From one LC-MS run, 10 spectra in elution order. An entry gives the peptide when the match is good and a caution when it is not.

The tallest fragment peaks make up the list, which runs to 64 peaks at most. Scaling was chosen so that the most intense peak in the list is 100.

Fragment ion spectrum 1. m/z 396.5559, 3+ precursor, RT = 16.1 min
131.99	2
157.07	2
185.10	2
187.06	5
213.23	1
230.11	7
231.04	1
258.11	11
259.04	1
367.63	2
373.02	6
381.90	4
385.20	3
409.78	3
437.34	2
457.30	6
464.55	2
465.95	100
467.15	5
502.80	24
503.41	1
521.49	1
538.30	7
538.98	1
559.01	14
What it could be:
#1 AWGGK[Carbamidomethyl]KENLK | 0.35
#2 AWGGKK[Carbamidomethyl]ENLK | 0.35
The peaks do not settle the modification site.
Explained peaks under the best match:
230.11 → a2
258.11 → b2
373.02 → y9^3
465.95 → y8^2
559.01 → y9^2

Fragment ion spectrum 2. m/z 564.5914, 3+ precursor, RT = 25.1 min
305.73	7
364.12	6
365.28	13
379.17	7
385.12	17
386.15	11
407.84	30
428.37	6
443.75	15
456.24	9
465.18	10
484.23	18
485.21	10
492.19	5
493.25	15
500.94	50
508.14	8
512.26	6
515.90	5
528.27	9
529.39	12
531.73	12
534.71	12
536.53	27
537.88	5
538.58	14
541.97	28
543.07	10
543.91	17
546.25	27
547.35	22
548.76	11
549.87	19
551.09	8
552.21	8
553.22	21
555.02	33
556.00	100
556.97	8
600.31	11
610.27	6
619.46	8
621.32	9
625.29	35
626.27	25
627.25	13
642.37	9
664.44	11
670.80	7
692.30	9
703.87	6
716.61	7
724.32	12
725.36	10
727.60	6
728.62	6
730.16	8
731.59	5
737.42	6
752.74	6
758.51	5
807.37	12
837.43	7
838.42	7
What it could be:
#1 [Carbamidomethyl]-RHSGDFGADAQGAMSK | 0.30
#2 RH[Carbamidomethyl]SGDFGADAQGAMSK | 0.30
#3 RHSGD[Carbamidomethyl]FGADAQGAMSK | 0.10
The peaks do not settle the modification site.
Explained peaks under the best match:
305.73 → b5^2
365.28 → y3
407.84 → b7^2
493.25 → y5
500.94 → b9^2
536.53 → b10^2
541.97 → y11^2
600.31 → b11^2
610.27 → b5
621.32 → y6
664.44 → b13^2
692.30 → y7
730.16 → b14^2
807.37 → y8

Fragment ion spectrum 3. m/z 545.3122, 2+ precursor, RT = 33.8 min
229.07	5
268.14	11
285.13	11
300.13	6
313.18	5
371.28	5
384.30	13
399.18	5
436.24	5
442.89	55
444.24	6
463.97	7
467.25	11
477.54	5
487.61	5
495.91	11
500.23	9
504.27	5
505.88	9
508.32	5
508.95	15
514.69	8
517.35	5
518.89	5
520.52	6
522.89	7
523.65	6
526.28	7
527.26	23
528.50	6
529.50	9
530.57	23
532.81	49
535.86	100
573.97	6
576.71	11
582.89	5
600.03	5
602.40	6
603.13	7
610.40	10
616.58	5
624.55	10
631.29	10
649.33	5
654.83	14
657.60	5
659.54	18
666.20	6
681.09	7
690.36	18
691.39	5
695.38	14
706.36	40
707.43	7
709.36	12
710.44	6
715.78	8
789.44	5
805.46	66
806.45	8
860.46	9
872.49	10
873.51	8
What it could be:
#1 [Carbamidomethyl]-VKVGVNGFGR | 0.45
#2 VK[Carbamidomethyl]VGVNGFGR | 0.30
The peaks do not settle the modification site.
Explained peaks under the best match:
268.14 → b2-NH3
285.13 → b2
384.30 → b3
436.24 → y4
467.25 → y9^2
535.86 → prec-H2O^2
649.33 → y6
706.36 → y7
707.43 → y7 isotope
805.46 → y8
806.45 → y8 isotope

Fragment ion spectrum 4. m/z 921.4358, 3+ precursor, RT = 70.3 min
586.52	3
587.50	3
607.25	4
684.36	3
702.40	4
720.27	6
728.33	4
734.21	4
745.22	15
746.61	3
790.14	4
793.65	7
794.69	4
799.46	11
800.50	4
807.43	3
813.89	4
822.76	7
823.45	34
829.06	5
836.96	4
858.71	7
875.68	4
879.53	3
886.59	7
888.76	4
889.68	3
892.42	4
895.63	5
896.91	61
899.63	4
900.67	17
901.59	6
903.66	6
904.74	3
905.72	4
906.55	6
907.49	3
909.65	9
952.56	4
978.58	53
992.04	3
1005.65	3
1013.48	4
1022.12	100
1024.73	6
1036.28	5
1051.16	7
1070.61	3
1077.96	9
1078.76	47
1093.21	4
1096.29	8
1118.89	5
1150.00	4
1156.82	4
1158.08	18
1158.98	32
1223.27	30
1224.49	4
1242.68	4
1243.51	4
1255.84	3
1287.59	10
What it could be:
#1 STEEC[Carbamidomethyl]LSYFGVSETTGLTPDQVK[Carboxymethyl]R | 0.65
Explained peaks:
607.25 → b5
720.27 → b6
745.22 → b13^2 or y13^2
807.43 → b7
823.45 → y15^2
896.91 → y16^2
978.58 → y17^2
1022.12 → y18^2
1078.76 → y19^2
1158.98 → y20^2
1223.27 → y21^2
1287.59 → y22^2

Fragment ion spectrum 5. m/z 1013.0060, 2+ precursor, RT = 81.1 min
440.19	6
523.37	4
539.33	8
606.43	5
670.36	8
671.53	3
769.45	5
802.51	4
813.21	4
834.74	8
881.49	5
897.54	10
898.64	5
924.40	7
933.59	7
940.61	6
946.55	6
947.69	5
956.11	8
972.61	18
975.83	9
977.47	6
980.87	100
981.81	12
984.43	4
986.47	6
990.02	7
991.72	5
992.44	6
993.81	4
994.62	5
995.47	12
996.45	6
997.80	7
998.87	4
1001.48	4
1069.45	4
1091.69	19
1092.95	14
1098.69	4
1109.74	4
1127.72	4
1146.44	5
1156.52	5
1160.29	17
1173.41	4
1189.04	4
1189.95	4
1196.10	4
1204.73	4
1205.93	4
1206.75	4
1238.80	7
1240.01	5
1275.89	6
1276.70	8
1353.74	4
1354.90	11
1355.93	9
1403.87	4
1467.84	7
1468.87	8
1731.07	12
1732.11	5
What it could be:
#1 [Carbamyl]-ASGVTVNDEVIKVFNDM[Oxidation]K | 0.65
Explained peaks:
523.37 → y4
670.36 → y5
671.53 → y5 isotope
897.54 → y7
956.11 → y17^2
1091.69 → y9-H2O
1109.74 → y9
1353.74 → y11
1467.84 → y12
1468.87 → y12 isotope

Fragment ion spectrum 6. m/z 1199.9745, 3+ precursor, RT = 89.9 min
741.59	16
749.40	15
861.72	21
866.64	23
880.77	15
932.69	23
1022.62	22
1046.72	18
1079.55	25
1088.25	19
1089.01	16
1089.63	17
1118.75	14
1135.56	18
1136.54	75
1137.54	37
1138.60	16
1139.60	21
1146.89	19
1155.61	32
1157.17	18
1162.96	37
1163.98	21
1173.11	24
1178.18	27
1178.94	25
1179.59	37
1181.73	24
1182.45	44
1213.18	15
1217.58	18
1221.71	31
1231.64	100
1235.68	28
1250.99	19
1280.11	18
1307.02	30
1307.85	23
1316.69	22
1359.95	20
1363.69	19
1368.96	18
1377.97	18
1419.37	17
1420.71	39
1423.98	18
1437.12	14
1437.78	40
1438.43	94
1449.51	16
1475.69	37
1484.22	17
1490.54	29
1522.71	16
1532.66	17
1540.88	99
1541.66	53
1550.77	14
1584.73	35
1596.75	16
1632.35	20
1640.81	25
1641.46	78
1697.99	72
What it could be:
#1 LIASVADDEAAVPNNKITVVGVGQVGM[Oxidation]AC[Carbamidomethyl]AISILGK picked at isotope +1 | 0.85
Residues the ladder does not order: L1-A10, A11-V12, P13-V22, M27-A28, C29-A30, L34-K36
Explained peaks:
1079.55 → y10
1136.54 → y11
1137.54 → y11 isotope
1155.61 → b12
1181.73 → b24^2
1221.71 → y24^2
1231.64 → b25^2
1235.68 → y12
1307.02 → y26^2
1359.95 → b28-H2O^2
1363.69 → y13
1368.96 → b28^2
1420.71 → y14
1484.22 → b30^2
1540.88 → b31^2
1584.73 → b32^2
1640.81 → b33^2

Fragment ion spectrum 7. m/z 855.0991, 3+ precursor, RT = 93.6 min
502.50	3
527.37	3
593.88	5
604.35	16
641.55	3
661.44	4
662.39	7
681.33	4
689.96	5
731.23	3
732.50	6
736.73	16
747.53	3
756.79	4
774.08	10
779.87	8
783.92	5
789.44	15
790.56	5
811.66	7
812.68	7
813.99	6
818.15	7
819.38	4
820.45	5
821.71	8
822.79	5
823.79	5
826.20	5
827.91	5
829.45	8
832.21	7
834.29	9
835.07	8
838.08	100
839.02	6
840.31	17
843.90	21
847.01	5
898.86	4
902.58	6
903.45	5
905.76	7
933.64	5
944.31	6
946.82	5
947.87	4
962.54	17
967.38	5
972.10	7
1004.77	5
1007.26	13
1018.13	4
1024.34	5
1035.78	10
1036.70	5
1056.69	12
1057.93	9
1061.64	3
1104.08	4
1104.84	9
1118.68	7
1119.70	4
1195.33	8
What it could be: unidentified

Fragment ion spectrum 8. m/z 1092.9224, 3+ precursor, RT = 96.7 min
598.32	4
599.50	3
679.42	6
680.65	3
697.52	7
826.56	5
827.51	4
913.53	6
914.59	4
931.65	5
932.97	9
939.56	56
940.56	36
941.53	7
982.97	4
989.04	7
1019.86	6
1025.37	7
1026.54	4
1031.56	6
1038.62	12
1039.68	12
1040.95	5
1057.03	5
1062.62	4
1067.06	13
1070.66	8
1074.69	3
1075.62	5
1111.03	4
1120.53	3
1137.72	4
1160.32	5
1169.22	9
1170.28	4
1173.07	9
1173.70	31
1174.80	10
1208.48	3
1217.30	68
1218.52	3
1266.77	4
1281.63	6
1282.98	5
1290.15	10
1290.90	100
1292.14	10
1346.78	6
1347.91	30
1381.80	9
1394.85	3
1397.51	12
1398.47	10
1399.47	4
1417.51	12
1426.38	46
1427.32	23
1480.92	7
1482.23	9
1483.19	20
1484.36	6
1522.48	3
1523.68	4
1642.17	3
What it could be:
#1 ALQLGTLFSPAEALKVGVVDEVVPEDQVHSK picked at isotope +1 | 0.40
Explained peaks:
598.32 → y5
679.42 → b7-H2O
697.52 → b7
826.56 → b8-H2O
913.53 → b9-H2O
931.65 → b9
932.97 → y17^2
939.56 → y8
940.56 → y8 isotope
1038.62 → y9
1137.72 → y10
1169.22 → b23^2
1173.07 → y22^2
1266.77 → y11
1290.15 → y24^2
1346.78 → y25^2
1381.80 → y12
1397.51 → y26^2
1480.92 → y13
1482.23 → y28^2

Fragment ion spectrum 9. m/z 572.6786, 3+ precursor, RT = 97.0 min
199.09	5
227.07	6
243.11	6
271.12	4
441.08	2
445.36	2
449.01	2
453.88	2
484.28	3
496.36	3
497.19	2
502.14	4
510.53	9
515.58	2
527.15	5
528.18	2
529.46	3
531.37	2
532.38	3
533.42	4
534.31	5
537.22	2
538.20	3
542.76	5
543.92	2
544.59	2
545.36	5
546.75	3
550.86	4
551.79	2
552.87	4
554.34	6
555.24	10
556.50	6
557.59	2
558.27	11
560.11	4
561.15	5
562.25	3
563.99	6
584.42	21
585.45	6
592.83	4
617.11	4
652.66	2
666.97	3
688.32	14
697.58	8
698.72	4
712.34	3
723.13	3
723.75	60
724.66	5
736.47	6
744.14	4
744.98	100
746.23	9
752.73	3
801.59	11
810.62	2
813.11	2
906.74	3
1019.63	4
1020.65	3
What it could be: unassigned

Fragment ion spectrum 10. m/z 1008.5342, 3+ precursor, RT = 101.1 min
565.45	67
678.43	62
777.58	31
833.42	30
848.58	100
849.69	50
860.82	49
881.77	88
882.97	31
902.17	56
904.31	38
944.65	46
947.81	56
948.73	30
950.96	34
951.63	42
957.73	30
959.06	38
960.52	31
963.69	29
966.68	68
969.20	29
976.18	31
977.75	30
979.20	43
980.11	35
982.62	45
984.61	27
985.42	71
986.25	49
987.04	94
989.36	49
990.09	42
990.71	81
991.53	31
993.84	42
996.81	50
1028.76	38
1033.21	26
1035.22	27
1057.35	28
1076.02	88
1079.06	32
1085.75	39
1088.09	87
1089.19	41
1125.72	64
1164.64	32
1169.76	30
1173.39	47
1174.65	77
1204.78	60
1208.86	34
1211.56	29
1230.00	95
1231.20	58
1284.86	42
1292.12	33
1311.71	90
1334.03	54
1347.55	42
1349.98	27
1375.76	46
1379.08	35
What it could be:
#1 LTELLKQGQYSPM[Oxidation]AIEEQVAVIYAGVR picked at isotope +1 | 0.70
#2 LTELLKQ[Deamidated]GQYSPM[Oxidation]AIEEQVAVIYAGVR | 0.05
#3 LTELLKQGQ[Deamidated]YSPM[Oxidation]AIEEQVAVIYAGVR | 0.05
Explained peaks under the best match:
565.45 → y5
678.43 → y6
777.58 → y7
833.42 → y15^2
848.58 → y8
849.69 → y8 isotope
881.77 → y16^2
947.81 → y9
948.73 → y9 isotope
1088.09 → b19^2
1173.39 → b21^2
1174.65 → b10
1204.78 → y11
1230.00 → b22^2
1334.03 → y12

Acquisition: Species of origin: Mus musculus. Proteins were cut into peptides with trypsin. Acquired on LTQ Orbitrap Elite with CID. Fragments were measured at unit resolution, so match them within 0.5 m/z.